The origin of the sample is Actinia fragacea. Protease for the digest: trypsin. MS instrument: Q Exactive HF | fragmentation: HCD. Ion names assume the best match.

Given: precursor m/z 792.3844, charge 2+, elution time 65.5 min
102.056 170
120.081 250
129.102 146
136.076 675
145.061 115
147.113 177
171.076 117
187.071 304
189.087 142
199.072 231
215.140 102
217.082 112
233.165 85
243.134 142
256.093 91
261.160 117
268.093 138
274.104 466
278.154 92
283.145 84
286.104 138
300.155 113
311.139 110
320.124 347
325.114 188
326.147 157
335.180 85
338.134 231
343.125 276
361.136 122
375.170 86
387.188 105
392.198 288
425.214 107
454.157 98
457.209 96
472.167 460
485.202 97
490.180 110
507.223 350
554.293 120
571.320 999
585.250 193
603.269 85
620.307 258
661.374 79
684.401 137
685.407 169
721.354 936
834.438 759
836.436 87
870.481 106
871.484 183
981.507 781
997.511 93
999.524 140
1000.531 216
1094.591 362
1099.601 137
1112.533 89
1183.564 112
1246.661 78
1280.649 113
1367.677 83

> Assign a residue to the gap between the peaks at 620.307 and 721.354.
Gap: 101.047 | Match: threonine (T) | Residue mass: 101.048

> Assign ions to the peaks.
mz,ion
147.113,y1
278.154,y2
392.198,y3
507.223,y4
620.307,y5
721.354,y6
834.438,y7
981.507,y8
1094.591,y9
1280.649,y11
1367.677,y12
217.082,b2
361.136,b4
490.180,b5
603.269,b6
129.102,y1-H2O
375.170,y3-NH3
199.072,b2-H2O
286.104,b3-H2O
343.125,b4-H2O
472.167,b5-H2O
585.250,b6-H2O
102.056,a1
189.087,a2
145.061,int(SG)
187.071,int(GE)
215.140,int(IT)
233.165,int(LF-CO)
243.134,int(EL)
256.093,int(SGE-H2O)
261.160,int(LF)
274.104,int(SGE)
300.155,int(GEL)
387.188,int(SGEL)
120.081,Imm-F

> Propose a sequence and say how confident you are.
ESSGELFITLDNMK (prob. 99%)